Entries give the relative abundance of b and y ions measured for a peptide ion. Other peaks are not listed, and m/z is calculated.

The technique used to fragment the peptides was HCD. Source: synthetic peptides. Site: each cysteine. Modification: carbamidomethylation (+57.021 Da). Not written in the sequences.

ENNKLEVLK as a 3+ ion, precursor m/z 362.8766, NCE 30
147.113(999) [y1]
180.136(26) [y3²⁺]
244.093(20) [b2]
260.197(639) [y2]
359.265(280) [y3]
422.269(30) [y7²⁺]
488.308(297) [y4]
601.392(221) [y5]
729.487(23) [y6]

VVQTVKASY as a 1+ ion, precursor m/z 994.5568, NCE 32
199.144(227) [b2]
327.203(660) [b3]
428.250(979) [b4]
468.245(999) [y4]
527.319(264) [b5]
567.314(176) [y5]
668.361(134) [y6]
726.451(943) [b7]
813.483(198) [b8]

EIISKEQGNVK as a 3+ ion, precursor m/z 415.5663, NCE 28
147.113(52) [y1]
243.134(20) [b2]
246.181(18) [y2]
360.224(5) [y3]
401.725(187) [y7²⁺]
414.727(11) [b7²⁺]
417.246(69) [y4]
445.241(999) [y8²⁺]
501.783(464) [y9²⁺]
545.304(61) [y5]
674.347(250) [y6]
802.442(42) [y7]
828.446(6) [b7]
889.474(56) [y8]

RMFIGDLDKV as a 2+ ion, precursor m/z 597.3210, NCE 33
118.086(19) [y1]
246.181(215) [y2]
288.149(19) [b2]
360.679(4) [b6²⁺]
361.208(50) [y3]
435.217(63) [b3]
474.292(41) [y4]
538.781(20) [b9²⁺]
548.301(199) [b4]
589.319(27) [y5]
605.323(69) [b5]
646.341(17) [y6]
720.350(999) [b6]
759.425(6) [y7]
833.434(241) [b7]
948.461(946) [b8]
1037.534(8) [y9]
1076.556(36) [b9]

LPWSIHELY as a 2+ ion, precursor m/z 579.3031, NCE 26
182.081(118) [y1]
211.144(115) [b2]
295.165(82) [y2]
367.703(25) [b6²⁺]
397.223(34) [b3]
424.208(17) [y3]
432.224(523) [b7²⁺]
474.235(74) [y7²⁺]
484.255(17) [b4]
488.766(359) [b8²⁺]
522.761(999) [y8²⁺]
561.267(51) [y4]
597.340(12) [b5]
674.351(20) [y5]
734.398(56) [b6]
761.383(110) [y6]
863.441(174) [b7]
947.462(275) [y7]
976.525(74) [b8]
1044.515(136) [y8]

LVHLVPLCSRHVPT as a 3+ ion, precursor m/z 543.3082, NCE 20
120.066(27) [y1]
213.160(72) [b2]
217.118(718) [y2]
316.187(76) [y3]
330.216(19) [b6²⁺]
350.219(163) [b3]
428.708(17) [y7²⁺]
453.246(19) [y4]
463.303(77) [b4]
533.777(222) [y9²⁺]
562.371(90) [b5]
583.311(134) [y10²⁺]
639.853(240) [y11²⁺]
656.869(234) [b11²⁺]
706.403(999) [b12²⁺]
708.382(351) [y12²⁺]
856.409(19) [y7]

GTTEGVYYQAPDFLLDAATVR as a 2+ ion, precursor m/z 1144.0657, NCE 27
175.119(103) [y1]
274.187(31) [y2]
375.235(87) [y3]
389.167(19) [b4]
446.188(37) [b5]
446.272(52) [y4]
517.309(663) [y5]
545.257(126) [b6]
632.336(110) [y6]
708.320(128) [b7]
745.420(89) [y7]
858.504(78) [y8]
871.383(96) [b8]
999.442(90) [b9]
1005.573(87) [y9]
1070.479(189) [b10]
1217.652(999) [y11]
1288.690(539) [y12]
1416.748(293) [y13]
1579.812(326) [y14]
1742.875(278) [y15]
1841.943(20) [y16]